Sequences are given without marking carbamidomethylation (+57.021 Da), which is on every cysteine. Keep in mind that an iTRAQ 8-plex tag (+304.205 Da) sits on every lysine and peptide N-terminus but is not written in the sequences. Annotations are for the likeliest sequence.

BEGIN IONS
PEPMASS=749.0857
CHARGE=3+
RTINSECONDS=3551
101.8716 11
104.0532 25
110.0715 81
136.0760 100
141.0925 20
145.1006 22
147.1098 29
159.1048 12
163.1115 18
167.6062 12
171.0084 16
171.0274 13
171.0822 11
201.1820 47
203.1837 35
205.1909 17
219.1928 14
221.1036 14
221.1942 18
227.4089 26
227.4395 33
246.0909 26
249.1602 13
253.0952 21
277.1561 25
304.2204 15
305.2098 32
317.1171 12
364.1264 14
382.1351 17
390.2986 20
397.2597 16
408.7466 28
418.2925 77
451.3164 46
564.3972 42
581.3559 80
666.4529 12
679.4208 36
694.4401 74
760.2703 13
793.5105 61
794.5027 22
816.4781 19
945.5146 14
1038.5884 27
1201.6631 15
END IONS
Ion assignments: 104.05 is Imm-M; 110.07 is Imm-H; 136.08 is Imm-Y; 246.09 is internal-MN; 305.21 is whole tag; 382.14 is internal-EHD; 390.30 is a1; 408.75 is y4²⁺; 418.29 is b1; 451.32 is y1; 564.40 is y2; 581.36 is b2; 666.45 is a3; 679.42 is y3; 694.44 is b3; 793.51 is b4; 816.48 is y4; 945.51 is y5; 1038.59 is b6; 1201.66 is b7
Proposed sequence: IYIVMNYVEHDLK
Reliability: very high
PTMs: only the fixed ones; Molecular formula: C90[13C]14H165N23[15N]2O27S; Monoisotopic mass: 2244.2438 Da; Intensity explained: 62%; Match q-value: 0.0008; From protein: cyclin-dependent kinase (LOC102188159, A0A8C2RF45); Neutral mass: 2244.235 Da

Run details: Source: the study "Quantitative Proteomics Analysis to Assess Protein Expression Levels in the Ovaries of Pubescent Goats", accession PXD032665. The sample was prepared from Capra hircus. Conditions of this sample: strain: Anhui white goat; material: ovary; itraq mix: prepubertal and pubertal ovaries. The protein sample was treated with trypsin for digestion. Run on Q Exactive HF.